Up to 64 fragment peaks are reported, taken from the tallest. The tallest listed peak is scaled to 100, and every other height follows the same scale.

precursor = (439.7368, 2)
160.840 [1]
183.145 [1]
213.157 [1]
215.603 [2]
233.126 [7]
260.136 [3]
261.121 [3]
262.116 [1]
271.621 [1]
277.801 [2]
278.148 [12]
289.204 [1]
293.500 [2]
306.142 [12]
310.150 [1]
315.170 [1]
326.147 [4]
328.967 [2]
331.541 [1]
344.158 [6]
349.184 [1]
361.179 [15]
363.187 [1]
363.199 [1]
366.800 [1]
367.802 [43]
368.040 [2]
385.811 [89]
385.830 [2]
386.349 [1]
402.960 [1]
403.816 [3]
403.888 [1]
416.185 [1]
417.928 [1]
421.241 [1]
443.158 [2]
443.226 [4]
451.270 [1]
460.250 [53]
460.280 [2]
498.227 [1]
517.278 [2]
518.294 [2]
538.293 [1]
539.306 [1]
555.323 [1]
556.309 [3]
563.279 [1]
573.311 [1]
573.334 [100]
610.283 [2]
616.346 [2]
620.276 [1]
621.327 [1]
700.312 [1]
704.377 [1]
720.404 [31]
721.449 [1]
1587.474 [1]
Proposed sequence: (+57.02)-TFLVGER (0.75); something else (0.25)
Observed mass: 877.459 Da
Identified fragments: 213.16 internal LV, 278.15 a(2), 306.14 b(2), 344.16 y(3)-NH3, 361.18 y(3), 443.23 y(4)-NH3, 460.25 y(4), 518.29 b(4), 555.32 y(5)-H2O, 556.31 y(5)-NH3, 573.33 y(5), 720.40 y(6)

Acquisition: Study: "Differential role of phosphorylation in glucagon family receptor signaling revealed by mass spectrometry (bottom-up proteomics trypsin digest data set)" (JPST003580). This one is from Homo sapiens. FreeStyle 293-F lysates; anti-FLAG (or streptavidin) enrichment on AssayMap Bravo; reduction, alkylation, trypsin/Lys-C digest; nanoElute C18 80 min gradient on timsTOF Pro, DDA-PASEF and DIA-PASEF; Mascot search and Skyline quantification. Experimental condition: strain: FreeStyle 293-F; material: cells; treatment: GIP (1-42); dose: 1 µM; time: 10 min. Proteolysis was carried out with trypsin.